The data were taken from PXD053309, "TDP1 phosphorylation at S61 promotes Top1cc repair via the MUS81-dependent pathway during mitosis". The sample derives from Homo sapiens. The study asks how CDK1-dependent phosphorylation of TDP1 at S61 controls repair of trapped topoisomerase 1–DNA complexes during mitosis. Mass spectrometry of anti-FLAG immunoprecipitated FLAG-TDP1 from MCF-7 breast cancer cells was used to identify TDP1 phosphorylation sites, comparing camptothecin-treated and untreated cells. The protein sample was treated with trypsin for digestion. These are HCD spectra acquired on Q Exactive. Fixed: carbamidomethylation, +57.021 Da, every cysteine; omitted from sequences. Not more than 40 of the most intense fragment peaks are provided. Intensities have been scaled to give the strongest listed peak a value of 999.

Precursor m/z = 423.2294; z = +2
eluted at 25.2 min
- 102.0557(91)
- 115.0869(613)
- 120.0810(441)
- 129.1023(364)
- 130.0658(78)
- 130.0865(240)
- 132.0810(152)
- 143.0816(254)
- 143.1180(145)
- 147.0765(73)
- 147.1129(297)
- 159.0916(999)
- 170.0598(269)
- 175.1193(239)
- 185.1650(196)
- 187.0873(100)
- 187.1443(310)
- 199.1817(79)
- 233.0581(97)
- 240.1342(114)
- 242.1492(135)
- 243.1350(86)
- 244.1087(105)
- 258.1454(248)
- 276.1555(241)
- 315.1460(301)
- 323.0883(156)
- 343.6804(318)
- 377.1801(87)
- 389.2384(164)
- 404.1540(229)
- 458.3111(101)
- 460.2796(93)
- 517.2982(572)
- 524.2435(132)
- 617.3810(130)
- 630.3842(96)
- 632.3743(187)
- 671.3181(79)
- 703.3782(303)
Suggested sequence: AAWGALEK, probability 0.99
Mods: none | Formula: C39H60N10O11 | Theoretical neutral mass: 844.4443 Da | Mass error: -0.1 ppm | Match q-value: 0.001 | Source protein: Tyrosyl-DNA phosphodiesterase 1 (TDP1, Q9NUW8) | Organism: Homo sapiens | Precursor neutral mass: 844.444 Da | Residues whose order the peaks leave open: none
Marked peaks:
- 102.0557(91) <imm E>
- 115.0869(613) <a2>
- 120.0810(441) <?>
- 129.1023(364) <y1-H2O>
- 130.0658(78) <?>
- 130.0865(240) <y1-NH3>
- 132.0810(152) <?>
- 143.0816(254) <b2>
- 143.1180(145) <?>
- 147.0765(73) <?>
- 147.1129(297) <y1>
- 159.0916(999) <imm W>
- 170.0598(269) <?>
- 175.1193(239) <?>
- 185.1650(196) <?>
- 187.0873(100) <?>
- 187.1443(310) <?>
- 199.1817(79) <?>
- 233.0581(97) <?>
- 240.1342(114) <?>
- 242.1492(135) <int. GAL>
- 243.1350(86) <int. LE>
- 244.1087(105) <int. WG>
- 258.1454(248) <y2-H2O>
- 276.1555(241) <y2>
- 315.1460(301) <int. AWG>
- 323.0883(156) <?>
- 343.6804(318) <y6-NH3++>
- 377.1801(87) <?>
- 389.2384(164) <y3>
- 404.1540(229) <?>
- 458.3111(101) <?>
- 460.2796(93) <y4>
- 517.2982(572) <y5>
- 524.2435(132) <?>
- 617.3810(130) <?>
- 630.3842(96) <?>
- 632.3743(187) <?>
- 671.3181(79) <?>
- 703.3782(303) <y6>